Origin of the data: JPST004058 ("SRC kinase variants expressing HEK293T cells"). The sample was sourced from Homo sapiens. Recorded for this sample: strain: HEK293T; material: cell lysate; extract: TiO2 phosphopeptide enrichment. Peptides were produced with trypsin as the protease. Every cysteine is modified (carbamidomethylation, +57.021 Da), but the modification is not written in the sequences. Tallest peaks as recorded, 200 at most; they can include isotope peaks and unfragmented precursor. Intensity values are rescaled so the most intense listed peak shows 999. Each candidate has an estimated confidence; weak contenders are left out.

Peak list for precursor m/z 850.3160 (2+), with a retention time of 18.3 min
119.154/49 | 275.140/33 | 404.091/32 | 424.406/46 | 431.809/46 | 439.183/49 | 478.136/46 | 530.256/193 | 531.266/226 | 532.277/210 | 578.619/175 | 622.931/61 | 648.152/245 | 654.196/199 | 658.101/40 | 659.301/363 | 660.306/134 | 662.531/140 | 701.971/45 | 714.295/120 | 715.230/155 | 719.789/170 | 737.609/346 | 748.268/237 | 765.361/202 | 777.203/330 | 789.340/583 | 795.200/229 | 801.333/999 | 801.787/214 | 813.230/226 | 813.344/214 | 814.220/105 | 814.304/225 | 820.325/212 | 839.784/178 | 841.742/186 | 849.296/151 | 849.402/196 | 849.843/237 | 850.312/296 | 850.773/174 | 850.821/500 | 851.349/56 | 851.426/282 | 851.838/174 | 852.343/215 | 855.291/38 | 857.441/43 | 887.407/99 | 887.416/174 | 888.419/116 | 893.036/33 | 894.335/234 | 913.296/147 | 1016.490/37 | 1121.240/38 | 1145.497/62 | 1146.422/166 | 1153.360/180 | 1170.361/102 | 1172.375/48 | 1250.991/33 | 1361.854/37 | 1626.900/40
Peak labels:
m/z 530.256: y4
m/z 659.301: y5
m/z 887.407: y7
m/z 1145.497: y9
m/z 813.230: b6
m/z 1170.361: b9
m/z 715.230: b6-H3PO4
m/z 795.200: b6-H2O
m/z 814.304: b7-H3PO4
m/z 801.333: parent-H3PO4++
m/z 850.312: parent++
m/z 660.306: y5 13C
m/z 850.821: parent++ 13C
Putative IDs:
#1 EES(+79.97)EEEVEEPEER - uncertain, 50%
Observed mass: 1698.617 Da